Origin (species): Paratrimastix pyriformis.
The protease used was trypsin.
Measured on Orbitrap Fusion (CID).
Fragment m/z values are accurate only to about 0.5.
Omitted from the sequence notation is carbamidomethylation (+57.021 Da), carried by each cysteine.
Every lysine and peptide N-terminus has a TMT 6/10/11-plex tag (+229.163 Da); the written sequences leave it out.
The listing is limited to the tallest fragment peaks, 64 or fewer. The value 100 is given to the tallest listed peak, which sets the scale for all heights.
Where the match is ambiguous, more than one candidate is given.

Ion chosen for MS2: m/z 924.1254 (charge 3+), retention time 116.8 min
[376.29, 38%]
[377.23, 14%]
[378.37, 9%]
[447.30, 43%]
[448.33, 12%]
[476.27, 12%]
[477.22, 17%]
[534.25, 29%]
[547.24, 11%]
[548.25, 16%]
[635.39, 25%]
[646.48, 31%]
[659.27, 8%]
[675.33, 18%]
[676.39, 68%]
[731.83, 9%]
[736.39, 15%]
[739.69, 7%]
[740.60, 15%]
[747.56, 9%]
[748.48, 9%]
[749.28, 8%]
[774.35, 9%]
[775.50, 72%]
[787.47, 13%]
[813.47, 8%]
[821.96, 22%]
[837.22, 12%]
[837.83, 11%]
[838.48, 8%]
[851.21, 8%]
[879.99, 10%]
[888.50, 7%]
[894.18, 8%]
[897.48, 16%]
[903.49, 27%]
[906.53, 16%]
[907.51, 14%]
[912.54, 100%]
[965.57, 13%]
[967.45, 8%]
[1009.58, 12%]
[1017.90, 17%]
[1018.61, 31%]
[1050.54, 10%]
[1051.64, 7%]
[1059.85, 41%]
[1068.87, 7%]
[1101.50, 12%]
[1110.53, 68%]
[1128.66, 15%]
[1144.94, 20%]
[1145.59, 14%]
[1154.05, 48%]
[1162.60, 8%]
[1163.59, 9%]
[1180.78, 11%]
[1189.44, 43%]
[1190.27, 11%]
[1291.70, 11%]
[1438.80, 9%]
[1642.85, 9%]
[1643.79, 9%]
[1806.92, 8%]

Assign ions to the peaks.
376.29 y1, 377.23 y1 13C, 447.30 y2, 448.33 y2 13C, 534.25 y3, 635.39 y4, 646.48 b9²⁺, 659.27 b4, 731.83 y11-NH3²⁺ or y11-H2O²⁺, 736.39 y5, 740.60 y11²⁺, 748.48 b11²⁺, 787.47 b5, 821.96 b12²⁺, 888.50 b6, 903.49 b13²⁺, 965.57 y7, 967.45 b14²⁺, 1017.90 b15²⁺, 1068.87 b16²⁺, 1128.66 y8, 1145.59 b8-NH3, 1291.70 b9, 1438.80 b10, 1642.85 b12, 1643.79 b12 13C

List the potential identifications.
1. AWTAQTCNEFGFYQTTTSAK [99%]

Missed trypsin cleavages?
There are none.